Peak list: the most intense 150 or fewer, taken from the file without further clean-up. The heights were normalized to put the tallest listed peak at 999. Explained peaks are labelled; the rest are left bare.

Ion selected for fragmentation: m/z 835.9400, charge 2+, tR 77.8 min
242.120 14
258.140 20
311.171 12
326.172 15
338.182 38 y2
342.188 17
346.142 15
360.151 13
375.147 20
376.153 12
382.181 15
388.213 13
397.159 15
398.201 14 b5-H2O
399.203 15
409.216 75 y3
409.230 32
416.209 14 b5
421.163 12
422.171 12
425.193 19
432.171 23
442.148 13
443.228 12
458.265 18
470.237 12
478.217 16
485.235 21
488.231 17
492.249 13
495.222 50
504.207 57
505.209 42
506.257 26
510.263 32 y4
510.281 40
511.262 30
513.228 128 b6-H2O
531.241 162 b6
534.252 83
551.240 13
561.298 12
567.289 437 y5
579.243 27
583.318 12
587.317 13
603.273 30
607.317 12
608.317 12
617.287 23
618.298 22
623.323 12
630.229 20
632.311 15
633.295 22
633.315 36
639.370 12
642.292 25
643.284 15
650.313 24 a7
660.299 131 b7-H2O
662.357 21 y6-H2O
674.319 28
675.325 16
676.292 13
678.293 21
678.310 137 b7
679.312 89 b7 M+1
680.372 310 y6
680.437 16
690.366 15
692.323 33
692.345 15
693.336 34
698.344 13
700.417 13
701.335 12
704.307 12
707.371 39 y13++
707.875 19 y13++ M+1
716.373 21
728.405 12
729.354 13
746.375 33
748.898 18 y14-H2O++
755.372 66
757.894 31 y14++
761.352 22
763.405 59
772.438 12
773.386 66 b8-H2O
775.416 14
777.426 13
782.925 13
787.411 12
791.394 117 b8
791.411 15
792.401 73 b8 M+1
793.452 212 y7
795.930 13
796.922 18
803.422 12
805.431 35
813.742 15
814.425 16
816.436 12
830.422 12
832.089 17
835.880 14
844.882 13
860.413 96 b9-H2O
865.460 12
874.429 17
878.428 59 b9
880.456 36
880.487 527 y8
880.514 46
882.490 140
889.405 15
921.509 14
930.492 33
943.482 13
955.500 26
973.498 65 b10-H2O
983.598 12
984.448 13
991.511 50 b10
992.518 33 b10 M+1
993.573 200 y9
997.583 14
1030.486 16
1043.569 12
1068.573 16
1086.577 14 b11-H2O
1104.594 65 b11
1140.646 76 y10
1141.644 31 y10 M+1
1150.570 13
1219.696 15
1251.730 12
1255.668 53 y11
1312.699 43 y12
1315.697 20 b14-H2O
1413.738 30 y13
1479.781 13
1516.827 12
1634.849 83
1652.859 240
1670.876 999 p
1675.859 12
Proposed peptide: VGTTGDFISLLGTAYR, very high, 99%
Theoretical neutral mass: 1669.8675 Da
Precursor error: -1.2 ppm
Cleavages seen: 13 of 15
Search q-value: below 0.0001
Species: Flavobacterium johnsoniae
Observed mass: 1669.865 Da
Order taken from the database: V1-G2, Y15-R16

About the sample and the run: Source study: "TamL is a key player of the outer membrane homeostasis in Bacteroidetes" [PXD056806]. The biological source of the sample is Flavobacterium johnsoniae. Recorded for this sample: medium: CYE medium. The proteins were cleaved with trypsin. The instrument was timsTOF Pro.